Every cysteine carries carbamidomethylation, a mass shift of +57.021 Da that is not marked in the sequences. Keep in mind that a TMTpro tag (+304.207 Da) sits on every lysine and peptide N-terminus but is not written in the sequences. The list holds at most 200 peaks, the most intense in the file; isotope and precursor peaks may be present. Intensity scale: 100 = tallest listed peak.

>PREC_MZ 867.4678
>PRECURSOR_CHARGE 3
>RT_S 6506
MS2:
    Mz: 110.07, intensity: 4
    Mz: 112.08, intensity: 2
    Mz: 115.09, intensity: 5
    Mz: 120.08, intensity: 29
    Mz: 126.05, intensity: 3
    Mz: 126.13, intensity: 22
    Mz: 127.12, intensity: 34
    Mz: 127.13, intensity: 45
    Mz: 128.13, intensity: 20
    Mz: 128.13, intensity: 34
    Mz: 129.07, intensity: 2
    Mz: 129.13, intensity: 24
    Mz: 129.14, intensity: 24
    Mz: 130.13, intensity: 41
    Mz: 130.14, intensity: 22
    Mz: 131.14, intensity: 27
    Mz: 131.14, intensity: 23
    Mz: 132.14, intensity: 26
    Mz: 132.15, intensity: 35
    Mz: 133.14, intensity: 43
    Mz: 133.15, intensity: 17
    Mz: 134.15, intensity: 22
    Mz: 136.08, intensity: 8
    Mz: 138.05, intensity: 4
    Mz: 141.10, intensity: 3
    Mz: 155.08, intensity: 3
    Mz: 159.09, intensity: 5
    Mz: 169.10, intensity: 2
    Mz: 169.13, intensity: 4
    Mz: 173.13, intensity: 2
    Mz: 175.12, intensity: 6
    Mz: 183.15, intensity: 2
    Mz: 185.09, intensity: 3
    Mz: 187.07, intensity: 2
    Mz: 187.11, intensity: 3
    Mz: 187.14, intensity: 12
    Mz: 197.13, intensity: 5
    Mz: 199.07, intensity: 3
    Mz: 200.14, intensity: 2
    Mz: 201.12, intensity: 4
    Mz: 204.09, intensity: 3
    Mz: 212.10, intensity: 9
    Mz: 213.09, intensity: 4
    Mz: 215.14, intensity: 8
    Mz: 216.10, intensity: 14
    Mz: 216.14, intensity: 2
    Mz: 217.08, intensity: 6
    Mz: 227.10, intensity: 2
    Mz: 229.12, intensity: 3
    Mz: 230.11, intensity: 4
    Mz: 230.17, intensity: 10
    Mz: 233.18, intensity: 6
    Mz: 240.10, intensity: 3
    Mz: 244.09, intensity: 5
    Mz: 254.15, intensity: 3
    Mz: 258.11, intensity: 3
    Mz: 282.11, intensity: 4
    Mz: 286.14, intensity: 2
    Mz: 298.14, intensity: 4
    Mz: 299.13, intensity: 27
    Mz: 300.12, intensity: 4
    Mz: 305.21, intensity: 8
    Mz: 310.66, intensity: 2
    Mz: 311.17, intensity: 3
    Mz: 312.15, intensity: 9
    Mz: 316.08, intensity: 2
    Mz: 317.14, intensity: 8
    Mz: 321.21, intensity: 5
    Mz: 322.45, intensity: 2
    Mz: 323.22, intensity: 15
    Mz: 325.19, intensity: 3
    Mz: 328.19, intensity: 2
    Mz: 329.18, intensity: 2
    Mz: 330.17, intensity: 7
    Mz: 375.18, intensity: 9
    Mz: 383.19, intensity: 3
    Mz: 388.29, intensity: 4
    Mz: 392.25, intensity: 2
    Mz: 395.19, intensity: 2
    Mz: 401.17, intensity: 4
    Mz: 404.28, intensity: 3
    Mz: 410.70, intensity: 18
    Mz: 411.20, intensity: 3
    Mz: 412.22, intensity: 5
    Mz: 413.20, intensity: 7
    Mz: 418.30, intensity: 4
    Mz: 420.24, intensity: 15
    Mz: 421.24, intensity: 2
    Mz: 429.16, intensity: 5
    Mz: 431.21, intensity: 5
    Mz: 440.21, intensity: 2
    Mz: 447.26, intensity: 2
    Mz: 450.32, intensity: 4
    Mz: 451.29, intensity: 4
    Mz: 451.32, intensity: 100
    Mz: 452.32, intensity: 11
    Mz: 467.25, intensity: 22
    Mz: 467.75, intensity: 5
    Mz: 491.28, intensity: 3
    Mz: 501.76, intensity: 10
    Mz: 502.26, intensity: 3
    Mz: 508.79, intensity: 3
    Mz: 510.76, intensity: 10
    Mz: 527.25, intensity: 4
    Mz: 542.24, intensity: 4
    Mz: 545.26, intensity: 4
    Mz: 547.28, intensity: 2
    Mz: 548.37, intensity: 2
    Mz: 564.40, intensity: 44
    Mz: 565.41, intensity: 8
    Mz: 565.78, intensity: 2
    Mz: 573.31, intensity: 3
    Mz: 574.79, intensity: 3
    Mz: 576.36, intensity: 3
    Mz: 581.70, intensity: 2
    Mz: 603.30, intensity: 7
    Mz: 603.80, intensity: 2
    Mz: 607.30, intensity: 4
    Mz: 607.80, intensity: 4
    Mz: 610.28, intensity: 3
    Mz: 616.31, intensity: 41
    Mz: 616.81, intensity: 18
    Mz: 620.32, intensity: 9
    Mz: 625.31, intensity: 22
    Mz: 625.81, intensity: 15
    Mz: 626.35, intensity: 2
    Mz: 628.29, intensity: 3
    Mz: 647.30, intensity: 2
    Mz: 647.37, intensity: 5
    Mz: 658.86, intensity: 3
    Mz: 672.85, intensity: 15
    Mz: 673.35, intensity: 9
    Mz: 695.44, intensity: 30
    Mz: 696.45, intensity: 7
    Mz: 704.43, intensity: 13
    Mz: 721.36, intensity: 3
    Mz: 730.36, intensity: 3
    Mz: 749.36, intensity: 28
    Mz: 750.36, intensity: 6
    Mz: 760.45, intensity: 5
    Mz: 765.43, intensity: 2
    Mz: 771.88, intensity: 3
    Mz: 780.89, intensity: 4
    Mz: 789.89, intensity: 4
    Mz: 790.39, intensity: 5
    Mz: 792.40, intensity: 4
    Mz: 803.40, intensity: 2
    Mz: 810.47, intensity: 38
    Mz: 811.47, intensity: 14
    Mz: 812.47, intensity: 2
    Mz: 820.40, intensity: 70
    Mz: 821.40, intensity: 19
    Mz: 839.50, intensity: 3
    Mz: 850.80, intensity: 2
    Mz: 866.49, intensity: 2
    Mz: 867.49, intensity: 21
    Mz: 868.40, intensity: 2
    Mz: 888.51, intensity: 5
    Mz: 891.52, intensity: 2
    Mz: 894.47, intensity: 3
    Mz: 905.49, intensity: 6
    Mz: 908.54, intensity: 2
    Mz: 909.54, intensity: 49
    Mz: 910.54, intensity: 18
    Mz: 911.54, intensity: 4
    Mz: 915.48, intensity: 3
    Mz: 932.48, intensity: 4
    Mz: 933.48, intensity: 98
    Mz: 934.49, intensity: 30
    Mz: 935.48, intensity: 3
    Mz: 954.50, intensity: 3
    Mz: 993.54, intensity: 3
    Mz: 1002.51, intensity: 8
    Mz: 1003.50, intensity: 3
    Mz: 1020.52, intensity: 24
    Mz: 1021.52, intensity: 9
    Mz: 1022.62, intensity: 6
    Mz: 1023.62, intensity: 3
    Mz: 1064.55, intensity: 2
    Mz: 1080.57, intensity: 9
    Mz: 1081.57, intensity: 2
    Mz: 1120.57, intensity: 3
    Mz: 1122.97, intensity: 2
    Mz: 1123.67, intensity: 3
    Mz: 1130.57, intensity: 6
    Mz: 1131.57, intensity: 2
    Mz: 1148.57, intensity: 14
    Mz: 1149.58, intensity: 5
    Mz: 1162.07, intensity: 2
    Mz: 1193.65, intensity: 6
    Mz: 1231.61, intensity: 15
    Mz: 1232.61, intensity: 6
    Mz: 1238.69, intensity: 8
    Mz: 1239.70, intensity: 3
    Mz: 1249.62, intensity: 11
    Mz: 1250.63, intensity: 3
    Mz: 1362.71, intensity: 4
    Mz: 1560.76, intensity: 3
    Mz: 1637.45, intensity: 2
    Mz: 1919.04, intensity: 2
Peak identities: 126.13 -> reporter ion, 127.12 -> reporter ion, 127.13 -> reporter ion, 128.13 -> reporter ion, 128.13 -> reporter ion, 129.13 -> reporter ion, 129.14 -> reporter ion, 130.13 -> reporter ion, 130.14 -> reporter ion, 131.14 -> reporter ion, 131.14 -> reporter ion, 132.14 -> reporter ion, 132.15 -> reporter ion, 133.14 -> reporter ion, 133.15 -> reporter ion, 134.15 -> reporter ion, 173.13 -> internal-IS-CO, 187.14 -> internal-TI-CO, 197.13 -> internal-TI-H2O, 199.07 -> internal-DT-H2O, 201.12 -> internal-IS, 212.10 -> internal-QT-H2O, 215.14 -> internal-TI, 216.10 -> internal-SQ, 216.14 -> internal-TI 13C, 217.08 -> internal-DT, 229.12 -> internal-ID, 230.11 -> internal-QT, 299.13 -> internal-SQT-H2O, 305.21 -> tag ion, 311.17 -> internal-ISQ-H2O, 312.15 -> internal-TID-H2O, 317.14 -> internal-SQT, 328.19 -> internal-IVD, 329.18 -> internal-ISQ, 330.17 -> internal-TID, 392.25 -> a1, 401.17 -> internal-AEEA, 420.24 -> b1, 421.24 -> b1 13C, 431.21 -> internal-TIDT, 451.32 -> y1, 452.32 -> y1 13C, 491.28 -> b2, 564.40 -> y2, 565.41 -> y2 13C, 620.32 -> b3, 695.44 -> y3, 696.45 -> y3 13C, 721.36 -> a4, 749.36 -> b4, 750.36 -> b4 13C, 792.40 -> a5, 810.47 -> y4, 811.47 -> y4 13C, 812.47 -> y4 13C2, 820.40 -> b5, 821.40 -> b5 13C, 891.52 -> y5-H2O, 905.49 -> a6, 909.54 -> y5, 910.54 -> y5 13C, 911.54 -> y5 13C2, 915.48 -> b6-H2O, 933.48 -> b6, 934.49 -> b6 13C, 935.48 -> b6 13C2, 1002.51 -> b7-H2O, 1020.52 -> b7, 1021.52 -> b7 13C, 1022.62 -> y6, 1023.62 -> y6 13C, 1120.57 -> a8, 1123.67 -> y7, 1130.57 -> b8-H2O, 1131.57 -> b8-H2O 13C, 1148.57 -> b8, 1149.58 -> b8 13C, 1231.61 -> b9-H2O, 1232.61 -> b9-H2O 13C, 1238.69 -> y8, 1239.70 -> y8 13C, 1249.62 -> b9, 1250.63 -> b9 13C, 1362.71 -> b10, 1560.76 -> b12-H2O
Hits:
1. DAEEAISQTIDTIVDMIK (99%)
Formula: C100[13C]14H192N22[15N]4O39S
Monoisotopic mass: 2599.3912 Da
Cleavages seen: 17 of 17
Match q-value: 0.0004
Neutral mass: 2599.382 Da

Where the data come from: The analysed material came from Homo sapiens. Enzyme used for proteolysis: trypsin. Instrument: Orbitrap Exploris 480; fragmentation: HCD.